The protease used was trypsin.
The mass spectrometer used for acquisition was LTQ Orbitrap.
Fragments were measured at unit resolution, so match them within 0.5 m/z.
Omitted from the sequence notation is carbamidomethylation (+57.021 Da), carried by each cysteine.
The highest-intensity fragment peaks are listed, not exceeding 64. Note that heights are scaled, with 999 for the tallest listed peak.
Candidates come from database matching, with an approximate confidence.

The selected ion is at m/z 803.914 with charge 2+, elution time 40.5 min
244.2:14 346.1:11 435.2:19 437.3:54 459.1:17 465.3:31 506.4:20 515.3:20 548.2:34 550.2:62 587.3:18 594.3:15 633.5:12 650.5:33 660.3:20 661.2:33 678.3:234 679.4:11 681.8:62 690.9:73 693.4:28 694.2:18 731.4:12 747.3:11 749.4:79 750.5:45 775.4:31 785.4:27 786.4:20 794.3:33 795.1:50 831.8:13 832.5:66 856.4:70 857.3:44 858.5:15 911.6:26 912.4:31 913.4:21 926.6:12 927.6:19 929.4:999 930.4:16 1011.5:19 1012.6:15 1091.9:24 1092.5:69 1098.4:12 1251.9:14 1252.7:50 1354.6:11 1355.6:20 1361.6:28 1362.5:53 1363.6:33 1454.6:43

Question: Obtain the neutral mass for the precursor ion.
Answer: The value is 1605.813 Da, the product of (m/z − 1.00728) and 2.

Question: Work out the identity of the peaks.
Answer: 465.3 is y9 2+, 515.3 is b4, 650.5 is a5, 660.3 is b5-H2O, 661.2 is b5-NH3, 678.3 is b5, 679.4 is b5 isotope, 681.8 is y12-H2O 2+, 690.9 is y12 2+, 775.4 is b6, 795.1 is p-H2O 2+, 832.5 is y8, 911.6 is y9-H2O, 912.4 is y9-NH3, 913.4 is y9-NH3 isotope, 929.4 is y9, 930.4 is y9 isotope, 1092.5 is y10, 1252.7 is y11, 1454.6 is b13

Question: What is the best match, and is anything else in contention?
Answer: LLQCYPPPEDAAVK(+6.02), probability 0.99